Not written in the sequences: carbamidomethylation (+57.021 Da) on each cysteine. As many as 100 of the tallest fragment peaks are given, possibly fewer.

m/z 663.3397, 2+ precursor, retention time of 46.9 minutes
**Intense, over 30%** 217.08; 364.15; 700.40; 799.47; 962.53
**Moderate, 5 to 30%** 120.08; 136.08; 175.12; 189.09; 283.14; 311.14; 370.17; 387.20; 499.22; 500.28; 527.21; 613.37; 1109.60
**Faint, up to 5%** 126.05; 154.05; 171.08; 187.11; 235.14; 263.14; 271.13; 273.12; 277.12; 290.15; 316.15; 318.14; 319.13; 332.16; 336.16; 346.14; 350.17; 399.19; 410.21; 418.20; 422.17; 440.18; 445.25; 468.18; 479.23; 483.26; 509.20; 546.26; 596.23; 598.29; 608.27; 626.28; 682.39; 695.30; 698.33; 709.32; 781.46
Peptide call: SEFYVSILPDR (0.99)
Molecular formula: C61H92N14O19
Monoisotopic mass: 1324.6663 Da
Cleavages seen: 9 of 10
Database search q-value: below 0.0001
From protein: Succinate--CoA ligase [ADP-forming] subunit beta (sucC, A0A1P8JJ18)
Residues: 99-109
Organism: Prevotella intermedia
Precursor neutral mass: 1324.665 Da
Labelled peaks:
700.40: y6
799.47: y7
217.08: b2
364.15: b3
962.53: y8
387.20: y3
500.28: y4
120.08: Imm-F
1109.60: y9
283.14: int(FY-28)
613.37: y5
189.09: a2
175.12: y1
311.14: int(FY)
370.17: y3-17
527.21: b4
136.08: Imm-Y
499.22: a4
235.14: int(YV-28)
509.20: b4-18
346.14: b3-18
410.21: int(FYV)
483.26: y4-17
277.12: int(EF)
263.14: int(YV)
626.28: b5
598.29: a5
781.46: y7-18
608.27: b5-18
350.17: int(YVS)
695.30: b6-18
187.11: int(VS)
682.39: y6-18
273.12: y2-17
336.16: a3
440.18: int(EFY)
332.16: int(YVS-18)
290.15: y2
422.17: int(EFY-18)

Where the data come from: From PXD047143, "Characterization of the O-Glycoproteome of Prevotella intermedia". Species: Prevotella intermedia ATCC 25611 = DSM 20706. Cleaved with trypsin. Spectra from Orbitrap Fusion Lumos.